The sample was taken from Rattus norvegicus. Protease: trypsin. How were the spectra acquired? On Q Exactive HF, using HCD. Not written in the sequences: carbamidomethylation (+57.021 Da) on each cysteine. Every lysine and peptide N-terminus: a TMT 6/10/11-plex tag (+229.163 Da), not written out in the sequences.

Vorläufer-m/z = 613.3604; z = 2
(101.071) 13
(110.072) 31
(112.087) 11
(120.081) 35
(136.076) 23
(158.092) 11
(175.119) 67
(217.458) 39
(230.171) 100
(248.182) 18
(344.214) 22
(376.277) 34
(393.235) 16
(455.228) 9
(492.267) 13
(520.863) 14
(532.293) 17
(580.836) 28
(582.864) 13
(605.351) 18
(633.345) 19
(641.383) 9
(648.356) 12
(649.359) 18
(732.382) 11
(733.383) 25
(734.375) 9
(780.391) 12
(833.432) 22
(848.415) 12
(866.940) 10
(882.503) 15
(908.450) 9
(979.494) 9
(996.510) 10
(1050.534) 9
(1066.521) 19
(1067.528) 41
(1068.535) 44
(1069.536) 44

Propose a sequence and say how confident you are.
NPLSLPAER [0.98]

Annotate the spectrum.
| m/z | ion |
|---|---|
| 175.119 | y1 |
| 882.503 | y8 |
| 344.214 | b1 |
| 641.383 | b4 |
| 158.092 | y1-NH3 |
| 455.228 | y4-NH3 |
| 112.087 | immonium R-NH3 |
| 230.171 | tag ion |

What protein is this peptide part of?
Son of sevenless homolog 1 (Drosophila) (Sos1, A6H9Q3), residues 101 to 109.

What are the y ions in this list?
y1 and y8.

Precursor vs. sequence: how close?
Computed m/z 613.3587, giving +2.7 ppm error.